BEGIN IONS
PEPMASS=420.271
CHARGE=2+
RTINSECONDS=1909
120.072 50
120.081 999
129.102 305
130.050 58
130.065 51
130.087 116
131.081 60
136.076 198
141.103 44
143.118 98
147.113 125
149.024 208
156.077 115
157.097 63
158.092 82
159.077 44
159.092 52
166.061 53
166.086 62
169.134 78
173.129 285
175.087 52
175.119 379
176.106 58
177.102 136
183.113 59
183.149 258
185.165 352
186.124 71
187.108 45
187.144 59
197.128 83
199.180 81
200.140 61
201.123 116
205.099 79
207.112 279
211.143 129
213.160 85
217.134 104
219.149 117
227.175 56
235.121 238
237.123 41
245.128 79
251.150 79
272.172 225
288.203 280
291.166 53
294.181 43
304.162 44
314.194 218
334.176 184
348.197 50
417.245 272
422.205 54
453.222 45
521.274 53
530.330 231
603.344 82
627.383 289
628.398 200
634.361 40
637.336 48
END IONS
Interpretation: LVPLIER (moderate); LVLPLER (very low)
More than one sequence is compatible with the scan.
Peak identities (top candidate): y1 175.12, a2 185.17, y5 627.38, y3 417.25, y4 530.33, y5 2+ 314.19, b2 213.16, y1-NH3 158.09, y2 304.16

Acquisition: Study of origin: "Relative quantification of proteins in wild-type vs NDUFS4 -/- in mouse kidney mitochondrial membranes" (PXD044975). Source species: Mus musculus. The study examines how loss of complex I subunit NDUFS4, in a mouse model of Leigh syndrome, affects complex I structure, assembly and function. This dataset gives label-free relative quantification of proteins in kidney mitochondrial membranes from wild-type and ndufs4 knockout littermates, with repeated injections of one sample per genotype. Conditions of this sample: material: kidney mitochondrial membranes; genotype: Ndufs4 knockout (-/-); health: Leigh syndrome model; time: age 4-5 weeks. Protease used: trypsin. The instrument in this experiment was Q Exactive HF; ions were fragmented by HCD.